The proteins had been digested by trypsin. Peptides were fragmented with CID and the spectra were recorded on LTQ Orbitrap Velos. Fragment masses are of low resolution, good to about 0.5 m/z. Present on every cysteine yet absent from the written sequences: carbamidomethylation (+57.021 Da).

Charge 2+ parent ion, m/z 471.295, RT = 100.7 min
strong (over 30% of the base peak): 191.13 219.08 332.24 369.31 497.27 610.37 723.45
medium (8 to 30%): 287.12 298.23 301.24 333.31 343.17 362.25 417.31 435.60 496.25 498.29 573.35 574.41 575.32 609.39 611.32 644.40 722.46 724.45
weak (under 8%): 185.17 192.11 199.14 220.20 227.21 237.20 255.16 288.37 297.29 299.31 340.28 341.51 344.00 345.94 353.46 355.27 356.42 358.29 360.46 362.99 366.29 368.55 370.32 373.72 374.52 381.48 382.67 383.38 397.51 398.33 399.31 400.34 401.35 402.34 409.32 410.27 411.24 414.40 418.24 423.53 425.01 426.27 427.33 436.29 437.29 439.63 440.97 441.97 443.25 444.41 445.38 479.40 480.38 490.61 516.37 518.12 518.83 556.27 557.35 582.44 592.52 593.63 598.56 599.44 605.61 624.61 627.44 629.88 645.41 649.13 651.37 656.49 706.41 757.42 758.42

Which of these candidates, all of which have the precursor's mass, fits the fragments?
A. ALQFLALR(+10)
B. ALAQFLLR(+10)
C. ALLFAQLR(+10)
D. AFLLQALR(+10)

D, that is, AFLLQALR(+10). Matched fragment ions of the b and y series: 8 for A, 7 for B, 9 for C and 14 for D.

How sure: 99%
Peak assignments: 497.27 = y4 | 723.45 = y6 | 610.37 = y5 | 332.24 = b3 | 219.08 = b2 | 369.31 = y3 | 191.13 = a2 | 362.25 = y6^2 | 724.45 = y6 13C | 611.32 = y5 13C | 498.29 = y4 13C | 298.23 = y2 | 417.31 = a4 | 573.35 = b5 | 644.40 = b6 | 757.42 = b7 | 185.17 = y1 | 427.33 = b4-H2O | 645.41 = b6 13C | 370.32 = y3 13C | 758.42 = b7 13C | 627.44 = b6-NH3